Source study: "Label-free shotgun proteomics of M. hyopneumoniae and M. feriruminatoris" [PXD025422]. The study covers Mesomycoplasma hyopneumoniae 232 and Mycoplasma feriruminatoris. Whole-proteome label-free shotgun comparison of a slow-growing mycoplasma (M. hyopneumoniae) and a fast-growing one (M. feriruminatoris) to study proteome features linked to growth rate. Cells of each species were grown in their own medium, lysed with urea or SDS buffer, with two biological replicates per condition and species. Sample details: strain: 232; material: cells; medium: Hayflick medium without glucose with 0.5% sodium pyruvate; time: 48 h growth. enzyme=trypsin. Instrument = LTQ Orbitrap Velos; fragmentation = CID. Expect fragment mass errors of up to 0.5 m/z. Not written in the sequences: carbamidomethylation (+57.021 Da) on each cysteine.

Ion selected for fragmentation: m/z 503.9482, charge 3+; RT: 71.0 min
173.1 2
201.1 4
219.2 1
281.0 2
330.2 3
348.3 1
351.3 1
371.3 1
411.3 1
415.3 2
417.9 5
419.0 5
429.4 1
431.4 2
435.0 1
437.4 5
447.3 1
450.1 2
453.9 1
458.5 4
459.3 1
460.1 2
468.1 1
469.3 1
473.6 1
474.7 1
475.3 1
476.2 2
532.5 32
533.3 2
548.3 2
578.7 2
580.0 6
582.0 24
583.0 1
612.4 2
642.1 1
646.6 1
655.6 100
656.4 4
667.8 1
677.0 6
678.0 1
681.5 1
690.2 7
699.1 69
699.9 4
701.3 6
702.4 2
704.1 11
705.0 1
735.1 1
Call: ISFVSFKPEQISK
Assignment confidence: 0.99
Modified residues: none
Intensity explained: 70%
Bond coverage: 5 of 12
Measured neutral mass: 1508.823 Da
Interpreted peaks: 655.6 = y11(2+), 699.1 = y12(2+), 532.5 = y9(2+), 582.0 = y10(2+), 701.3 = y6, 437.4 = y11(3+), 201.1 = b2, 702.4 = y6 M+1